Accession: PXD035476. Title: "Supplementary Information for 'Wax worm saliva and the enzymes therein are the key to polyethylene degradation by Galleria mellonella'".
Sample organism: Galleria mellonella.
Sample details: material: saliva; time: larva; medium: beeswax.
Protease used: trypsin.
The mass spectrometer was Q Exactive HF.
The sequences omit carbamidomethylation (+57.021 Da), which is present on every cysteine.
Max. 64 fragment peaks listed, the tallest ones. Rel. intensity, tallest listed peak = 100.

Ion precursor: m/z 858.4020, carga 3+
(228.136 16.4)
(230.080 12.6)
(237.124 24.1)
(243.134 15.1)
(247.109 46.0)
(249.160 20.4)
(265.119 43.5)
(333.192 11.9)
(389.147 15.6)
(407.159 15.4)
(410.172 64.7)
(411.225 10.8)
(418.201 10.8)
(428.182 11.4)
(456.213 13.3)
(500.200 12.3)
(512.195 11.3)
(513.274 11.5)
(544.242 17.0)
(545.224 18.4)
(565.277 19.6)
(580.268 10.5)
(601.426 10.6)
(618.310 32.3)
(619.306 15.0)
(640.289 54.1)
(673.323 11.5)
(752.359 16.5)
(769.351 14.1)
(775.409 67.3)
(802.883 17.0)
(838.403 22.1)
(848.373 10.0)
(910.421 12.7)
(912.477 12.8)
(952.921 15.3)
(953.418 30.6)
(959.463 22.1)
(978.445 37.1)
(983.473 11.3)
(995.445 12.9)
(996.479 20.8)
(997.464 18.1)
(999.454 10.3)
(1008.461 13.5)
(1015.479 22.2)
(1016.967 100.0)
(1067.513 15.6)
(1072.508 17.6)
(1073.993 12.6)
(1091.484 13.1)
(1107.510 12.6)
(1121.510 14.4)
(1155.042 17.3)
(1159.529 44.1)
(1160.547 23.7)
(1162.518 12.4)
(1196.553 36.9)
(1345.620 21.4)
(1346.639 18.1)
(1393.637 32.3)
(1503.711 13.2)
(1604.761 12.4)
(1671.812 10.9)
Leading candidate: YTYIPTAADMYSTALRDPGMWK + a sodium ion in place of a proton (+21.982 Da) (site open)
P(correct): 40%
Could also be: another sequence or form 60%
Labelled peaks:
- y2, 333.192
- y5, 618.310
- y7^2, 456.213
- y18^2, 1016.967
- y20^2, 1155.042
- b2, 265.119
- b3, 428.182
- b17^2, 978.445
- y18-NH3^2, 1008.461
- y21-H2O^2, 1196.553
- b2-H2O, 247.109
- b3-H2O, 410.172
- a2, 237.124
- internal-AADM, 389.147